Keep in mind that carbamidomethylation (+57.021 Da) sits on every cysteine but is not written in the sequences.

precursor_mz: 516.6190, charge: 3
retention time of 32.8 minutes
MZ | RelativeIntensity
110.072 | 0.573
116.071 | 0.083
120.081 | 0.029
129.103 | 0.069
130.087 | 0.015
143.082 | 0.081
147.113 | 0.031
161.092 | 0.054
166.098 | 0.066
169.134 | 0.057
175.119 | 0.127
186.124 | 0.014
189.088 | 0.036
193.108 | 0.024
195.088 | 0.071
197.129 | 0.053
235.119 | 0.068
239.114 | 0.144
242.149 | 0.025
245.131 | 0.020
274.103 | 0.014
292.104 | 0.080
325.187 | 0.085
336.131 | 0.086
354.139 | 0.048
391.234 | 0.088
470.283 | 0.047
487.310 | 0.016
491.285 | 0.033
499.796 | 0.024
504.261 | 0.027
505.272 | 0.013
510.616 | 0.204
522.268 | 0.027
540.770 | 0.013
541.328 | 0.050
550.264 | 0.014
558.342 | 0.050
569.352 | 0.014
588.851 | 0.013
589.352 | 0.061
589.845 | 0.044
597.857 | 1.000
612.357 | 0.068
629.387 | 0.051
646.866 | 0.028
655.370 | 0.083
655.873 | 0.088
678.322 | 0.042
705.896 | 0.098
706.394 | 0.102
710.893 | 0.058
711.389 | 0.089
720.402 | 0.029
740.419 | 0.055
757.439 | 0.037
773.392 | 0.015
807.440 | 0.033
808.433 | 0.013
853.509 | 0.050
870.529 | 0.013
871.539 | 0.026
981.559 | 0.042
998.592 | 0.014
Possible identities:
#1 HTDPVQLQAAGRVR (0.99)
PTMs: none | Chemical formula: C65H110N24O20 | Monoisotopic mass: 1546.8328 Da | Precursor error: +1.5 ppm | Explained intensity: 73% | Bond coverage: 10 of 13 | From protein: GRB2-related adapter protein 2 (GRAP2, O75791) | Residues: 261-274 | Taxon: Homo sapiens | Neutral mass: 1546.835 Da | Order not shown by the fragments: P4-V5, G11-V13
Identified fragments:
- immonium H, 110.072
- int. AA, 143.082
- int. PV-28, 169.134
- y1, 175.119
- int. PV, 197.129
- b2, 239.114
- int. QL, 242.149
- int. PVQ, 325.187
- b3-18, 336.131
- b3, 354.139
- y4-17, 470.283
- y4, 487.310
- y9-17(2+), 491.285
- y9(2+), 499.796
- prec-18(3+), 510.616
- b10-18(2+), 522.268
- b5, 550.264
- y5, 558.342
- y11(2+), 597.857
- y6-17, 612.357
- y6, 629.387
- y12(2+), 655.370
- y12(2+) iso1, 655.873
- b6, 678.322
- y13(2+), 705.896
- y13(2+) iso1, 706.394
- y7-17, 740.419
- y7, 757.439
- b7-18, 773.392
- y8-17, 853.509
- y8, 870.529
- y9-17, 981.559
- y9, 998.592

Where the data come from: The sample material stems from Homo sapiens. Digestion: trypsin. Fragmentation method: HCD.